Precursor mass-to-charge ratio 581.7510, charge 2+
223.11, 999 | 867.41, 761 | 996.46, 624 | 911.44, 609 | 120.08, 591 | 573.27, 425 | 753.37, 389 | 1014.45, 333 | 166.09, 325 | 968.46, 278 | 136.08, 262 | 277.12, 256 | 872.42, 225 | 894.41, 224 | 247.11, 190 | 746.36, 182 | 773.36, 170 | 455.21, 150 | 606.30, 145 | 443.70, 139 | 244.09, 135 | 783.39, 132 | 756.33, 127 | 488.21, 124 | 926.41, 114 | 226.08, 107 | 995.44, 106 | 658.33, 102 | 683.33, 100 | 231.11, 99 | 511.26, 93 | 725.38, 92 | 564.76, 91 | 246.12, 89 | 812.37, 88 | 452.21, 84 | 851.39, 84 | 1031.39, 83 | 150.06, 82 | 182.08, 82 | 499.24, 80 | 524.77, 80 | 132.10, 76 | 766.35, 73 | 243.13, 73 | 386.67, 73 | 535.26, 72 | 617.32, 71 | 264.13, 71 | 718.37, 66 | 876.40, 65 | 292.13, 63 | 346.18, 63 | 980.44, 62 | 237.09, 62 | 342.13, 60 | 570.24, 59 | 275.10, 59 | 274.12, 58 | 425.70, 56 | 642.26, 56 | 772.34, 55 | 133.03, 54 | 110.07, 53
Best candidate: LPDEIDENSM
Reliability: good, 90%
Other contenders: none
Modifications: none
Calculated monoisotopic mass: 1161.4860 Da
Precursor mass error: +1.3 ppm
Bond coverage: 5 of 9
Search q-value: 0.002
Protein match: Chloride intracellular channel protein 4 (CLIC4, Q9Y696)
Taxon: Homo sapiens
Stretches of unproven order: L1-E4, I5-D6
Matched peaks:
- y1+, 150.06
- y2+, 237.09
- b4+, 455.21
- b6+, 683.33
- b7+, 812.37
- b8+, 926.41
- b9-H2O+, 995.44
Probable second peptide in the scan: SYQRAFNEF (2+), giving y1+ 166.09, b4+ 535.26, b5+ 606.30, b6+ 753.37, b7+ 867.41, y7+ 911.44, b8+ 996.46

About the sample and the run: The sample is from Homo sapiens. The peptides were analyzed without enzymatic digestion. Measured on Orbitrap Ascend.